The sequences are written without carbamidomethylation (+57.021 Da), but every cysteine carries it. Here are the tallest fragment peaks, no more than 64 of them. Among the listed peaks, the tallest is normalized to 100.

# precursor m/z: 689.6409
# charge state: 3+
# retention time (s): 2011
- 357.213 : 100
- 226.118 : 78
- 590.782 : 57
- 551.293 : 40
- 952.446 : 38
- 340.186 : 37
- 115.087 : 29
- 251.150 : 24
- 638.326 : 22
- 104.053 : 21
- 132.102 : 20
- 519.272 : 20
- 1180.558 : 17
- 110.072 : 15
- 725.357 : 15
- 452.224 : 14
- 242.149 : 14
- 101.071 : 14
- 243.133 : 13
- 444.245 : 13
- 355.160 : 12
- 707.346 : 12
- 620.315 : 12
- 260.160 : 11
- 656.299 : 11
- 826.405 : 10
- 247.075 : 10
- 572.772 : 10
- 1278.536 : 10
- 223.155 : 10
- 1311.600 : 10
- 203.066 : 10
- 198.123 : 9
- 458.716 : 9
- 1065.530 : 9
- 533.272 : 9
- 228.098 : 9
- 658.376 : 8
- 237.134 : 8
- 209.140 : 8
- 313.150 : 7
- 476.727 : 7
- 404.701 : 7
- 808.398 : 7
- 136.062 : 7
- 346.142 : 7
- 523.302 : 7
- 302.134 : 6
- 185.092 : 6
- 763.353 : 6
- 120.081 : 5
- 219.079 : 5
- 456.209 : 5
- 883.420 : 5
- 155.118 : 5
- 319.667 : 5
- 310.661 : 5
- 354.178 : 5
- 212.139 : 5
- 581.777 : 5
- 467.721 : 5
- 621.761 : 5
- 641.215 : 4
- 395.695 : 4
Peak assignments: 101.071 [Q immonium] | 104.053 [M immonium] | 110.072 [H immonium] | 132.102 [y1] | 185.092 [int SP] | 198.123 [int PQ-CO] | 203.066 [int DS] | 219.079 [int DM-CO] | 223.155 [a2] | 226.118 [int PQ] | 242.149 [y2-H2O] | 243.133 [y2-NH3] | 247.075 [int DM] | 251.150 [b2] | 260.160 [y2] | 302.134 [int VDS] | 310.661 [b6-H2O++] | 313.150 [int SPQ] | 319.667 [b6++] | 340.186 [y3-NH3] | 346.142 [int DMV] | 354.178 [b7-H2O++] | 357.213 [y3] | 404.701 [b8-H2O++] | 444.245 [y4] | 452.224 [b4] | 476.727 [b10-H3PO4++] | 523.302 [a5] | 533.272 [b11-H3PO4++] | 551.293 [b5] | 590.782 [b12-H3PO4++] | 620.315 [b6-H2O] | 638.326 [b6] | 656.299 [b13-H3PO4++] | 707.346 [b7-H2O] | 725.357 [b7] | 763.353 [b15-H3PO4++] | 808.398 [b8-H2O] | 826.405 [b8] | 883.420 [b9] | 952.446 [b10-H3PO4] | 1065.530 [b11-H3PO4] | 1180.558 [b12-H3PO4] | 1278.536 [b12] | 1311.600 [b13-H3PO4]
Sequence: HLSNVSSTGS[Phospho]IDMVDSPQL
Conf.: 0.95
Molecular formula: C82H136N23O35PS | Share of listed intensity explained: 82% | Backbone bonds with an ion: 12 of 18 | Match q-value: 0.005 | Species: Homo sapiens | Measured neutral mass: 2065.901 Da | Cleavage: one end was not made by the enzyme | Order taken from the database: H1-L2, S3-N4, S10-D12, M13-D15

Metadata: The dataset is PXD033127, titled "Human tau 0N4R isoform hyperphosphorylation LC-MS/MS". The sample comes from Homo sapiens. Experimental condition: material: recombinant tau 0N4R protein; genotype: wild type tau; treatment: PKA then GSK-3beta phosphorylation. Peptides were generated by digestion with trypsin. For these measurements the instrument was Q Exactive.